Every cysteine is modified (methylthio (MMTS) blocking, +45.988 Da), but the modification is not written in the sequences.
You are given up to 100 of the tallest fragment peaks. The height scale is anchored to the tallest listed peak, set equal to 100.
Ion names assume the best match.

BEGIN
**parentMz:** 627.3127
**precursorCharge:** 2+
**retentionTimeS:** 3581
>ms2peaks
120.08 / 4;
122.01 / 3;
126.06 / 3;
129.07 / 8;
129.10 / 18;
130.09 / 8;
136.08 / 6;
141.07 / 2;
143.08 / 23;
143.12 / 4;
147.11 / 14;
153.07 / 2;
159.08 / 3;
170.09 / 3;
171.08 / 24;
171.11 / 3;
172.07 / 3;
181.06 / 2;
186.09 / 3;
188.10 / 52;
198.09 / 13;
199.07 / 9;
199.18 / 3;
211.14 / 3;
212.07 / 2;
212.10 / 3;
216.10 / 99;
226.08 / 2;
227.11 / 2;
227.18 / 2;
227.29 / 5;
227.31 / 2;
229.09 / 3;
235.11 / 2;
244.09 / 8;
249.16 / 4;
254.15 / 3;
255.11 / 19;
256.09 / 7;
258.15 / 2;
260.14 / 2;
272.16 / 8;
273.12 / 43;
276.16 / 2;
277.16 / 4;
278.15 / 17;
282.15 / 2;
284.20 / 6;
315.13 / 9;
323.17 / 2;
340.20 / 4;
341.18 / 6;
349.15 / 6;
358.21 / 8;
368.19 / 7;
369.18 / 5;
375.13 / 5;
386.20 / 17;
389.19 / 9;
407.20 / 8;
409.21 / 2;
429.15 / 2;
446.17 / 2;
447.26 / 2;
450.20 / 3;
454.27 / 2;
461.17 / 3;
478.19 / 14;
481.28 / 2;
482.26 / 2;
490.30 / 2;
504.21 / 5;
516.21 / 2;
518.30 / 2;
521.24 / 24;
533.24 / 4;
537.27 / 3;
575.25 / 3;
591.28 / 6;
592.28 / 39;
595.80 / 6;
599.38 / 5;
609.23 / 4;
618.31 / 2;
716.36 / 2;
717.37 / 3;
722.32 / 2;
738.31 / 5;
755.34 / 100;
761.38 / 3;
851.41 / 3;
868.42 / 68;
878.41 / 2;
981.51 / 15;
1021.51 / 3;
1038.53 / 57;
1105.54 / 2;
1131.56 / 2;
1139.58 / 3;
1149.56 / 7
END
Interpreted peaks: y1 +K 147.11 | y2 +M 278.15 | y3 +E 407.20 | y4 +N 521.24 | y5 +A 592.28 | y6 +Y 755.34 | y7 +I 868.42 | y8 +I 981.51 | y9 +G 1038.53 | y10 +T 1139.58 | b2 +NT 216.10 | b3 +G 273.12 | b4 +I 386.20 | y1-18 129.10 | y1-17 130.09 | y2-18 260.14 | y3-18 389.19 | y4-17 504.21 | y5-17 575.25 | y6-17 738.31 | y7-17 851.41 | b2-18 198.09 | b2-17 199.07 | b3-18 255.11 | b3-17 256.09 | b4-18 368.19 | b4-17 369.18 | b5-18 481.28 | b5-17 482.26 | b7-17 716.36 | a2 188.10 | a4 358.21 | parent-18^2 618.31 | int. TG-18 141.07 | int. GI-28 143.12 | int. TG 159.08 | int. GI 171.11 | int. AN 186.09 | int. II-28 199.18 | int. NE-18 226.08 | int. II 227.18 | int. YA 235.11 | int. NE 244.09 | int. IY-28 249.16 | int. TGI-18 254.15 | int. TGI 272.16 | int. IY 277.16 | int. GII 284.20 | int. ANE 315.13 | int. YAN 349.15 | int. NEM 375.13 | int. ANEM 446.17 | int. GIIY 447.26 | int. YANE 478.19 | Y immonium 136.08
Putative peptide: NTGIIYANEMK - low / NTGLIYANEMK - low
I/L variants: identical fragment masses.
Observed mass: 1252.611 Da

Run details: Species: Arabidopsis thaliana. Experimental condition: strain: Col-0; material: seedlings, 7-day-old; extract: streptavidin pull-down of biotinylated proteins, on-bead trypsin digest. Digestion was done with trypsin. Instrument: Orbitrap Exploris 480, HCD.